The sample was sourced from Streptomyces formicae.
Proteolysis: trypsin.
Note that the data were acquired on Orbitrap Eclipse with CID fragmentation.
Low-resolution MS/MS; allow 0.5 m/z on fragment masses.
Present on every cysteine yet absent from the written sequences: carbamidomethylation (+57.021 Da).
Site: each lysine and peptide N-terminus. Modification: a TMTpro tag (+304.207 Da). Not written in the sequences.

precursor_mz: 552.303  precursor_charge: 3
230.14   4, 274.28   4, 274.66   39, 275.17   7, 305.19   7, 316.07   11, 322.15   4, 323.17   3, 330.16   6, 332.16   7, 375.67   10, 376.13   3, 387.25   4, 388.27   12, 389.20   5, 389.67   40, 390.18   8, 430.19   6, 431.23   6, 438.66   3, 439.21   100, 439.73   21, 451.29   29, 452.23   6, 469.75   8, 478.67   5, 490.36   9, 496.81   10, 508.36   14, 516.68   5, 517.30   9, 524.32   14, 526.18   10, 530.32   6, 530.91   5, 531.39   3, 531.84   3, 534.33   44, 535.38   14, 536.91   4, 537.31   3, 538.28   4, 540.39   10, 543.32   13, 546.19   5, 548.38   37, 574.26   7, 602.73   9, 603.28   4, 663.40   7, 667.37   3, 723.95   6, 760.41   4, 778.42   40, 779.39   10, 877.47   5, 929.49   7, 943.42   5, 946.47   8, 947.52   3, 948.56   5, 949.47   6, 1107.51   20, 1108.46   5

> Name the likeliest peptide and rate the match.
DNPFVDDPK
How sure: very strong

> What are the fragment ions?
274.66: y2++
332.16: y3++
389.67: y4++ or b4++
439.21: y5++ or b5++
451.29: y1+
452.23: y1+ isotope
496.81: b6++
517.30: b2-NH3+
530.32: y2-H2O+
534.33: b2+
535.38: b2+ isotope
548.38: y2+
602.73: b8++
663.40: y3+
778.42: y4+ or b4+
1107.51: b7+
1108.46: b7+ isotope